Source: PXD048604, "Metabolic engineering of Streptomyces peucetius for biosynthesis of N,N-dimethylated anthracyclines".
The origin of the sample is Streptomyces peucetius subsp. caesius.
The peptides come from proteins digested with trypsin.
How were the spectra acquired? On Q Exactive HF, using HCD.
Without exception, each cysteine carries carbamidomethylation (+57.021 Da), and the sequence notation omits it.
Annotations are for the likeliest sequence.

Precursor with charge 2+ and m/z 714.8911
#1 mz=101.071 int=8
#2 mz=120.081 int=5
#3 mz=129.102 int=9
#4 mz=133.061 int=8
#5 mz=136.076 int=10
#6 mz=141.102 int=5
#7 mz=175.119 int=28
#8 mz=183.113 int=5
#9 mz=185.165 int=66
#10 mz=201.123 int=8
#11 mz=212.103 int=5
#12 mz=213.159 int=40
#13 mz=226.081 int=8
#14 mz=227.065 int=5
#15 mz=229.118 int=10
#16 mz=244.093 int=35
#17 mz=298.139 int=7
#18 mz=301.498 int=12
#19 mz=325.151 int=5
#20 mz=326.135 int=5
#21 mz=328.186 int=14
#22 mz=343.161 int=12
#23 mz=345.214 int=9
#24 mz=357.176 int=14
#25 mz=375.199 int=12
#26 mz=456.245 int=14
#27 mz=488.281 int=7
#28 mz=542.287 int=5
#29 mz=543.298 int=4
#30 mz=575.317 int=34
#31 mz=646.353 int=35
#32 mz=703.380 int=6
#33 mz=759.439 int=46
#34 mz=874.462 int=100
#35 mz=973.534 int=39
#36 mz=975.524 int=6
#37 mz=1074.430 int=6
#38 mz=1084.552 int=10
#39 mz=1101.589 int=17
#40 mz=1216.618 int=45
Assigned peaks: {"y1 +R": 175.119, "y3 +AE": 375.199, "y4 +I": 488.281, "y5 +S": 575.317, "y6 +A": 646.353, "y7 +L": 759.439, "y8 +D": 874.462, "y9 +V": 973.534, "y10 +Q": 1101.589, "y11 +D": 1216.618, "b2 +VL": 213.159, "b3 +D": 328.186, "b4 +Q": 456.245, "y10-H2O++": 542.287, "a2": 185.165, "SI-H2O internal": 183.113, "SI internal": 201.123, "LD internal": 229.118, "DQ internal": 244.093, "DQV internal": 343.161, "LDQ internal": 357.176, "immonium Q": 101.071}
Best candidate: VLDQVDLASIAER [0.99]
Mods: none
Molecular formula: C61H105N17O22
Matched intensity: 83%
Bonds covered: 10 of 12
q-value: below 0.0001
Order taken from the database: V1-L2, A11-E12